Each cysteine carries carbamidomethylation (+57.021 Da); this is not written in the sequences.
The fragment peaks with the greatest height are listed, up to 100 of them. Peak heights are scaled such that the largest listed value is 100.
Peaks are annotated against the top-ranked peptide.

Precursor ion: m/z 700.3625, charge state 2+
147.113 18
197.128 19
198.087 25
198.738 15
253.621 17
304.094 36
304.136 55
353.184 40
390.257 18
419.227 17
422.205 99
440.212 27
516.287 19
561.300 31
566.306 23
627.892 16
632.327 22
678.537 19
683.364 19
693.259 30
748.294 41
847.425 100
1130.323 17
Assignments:
mz,ion
847.425,y10
422.205,b4-18
353.184,b3
561.300,y7
440.212,b4
632.327,y8
197.128,a2
147.113,y1
419.227,y5
Suggested sequence: [Gln->pyro-Glu]-QLQSISQAAASGGAK
ID confidence: 0.99
Formula: C58H98N18O22; Monoisotopic mass: 1398.7103 Da; Error: +0.1 ppm; Share of listed intensity explained: 52%; Species: Bos taurus; Precursor neutral mass: 1398.710 Da

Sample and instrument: In terms of species, the sample is from Bos taurus. Sample conditions: material: anterior pituitary; time: 21 weeks of age. Protein cleavage by trypsin. The fragmentation method was HCD, and the measurements were made on Q Exactive HF.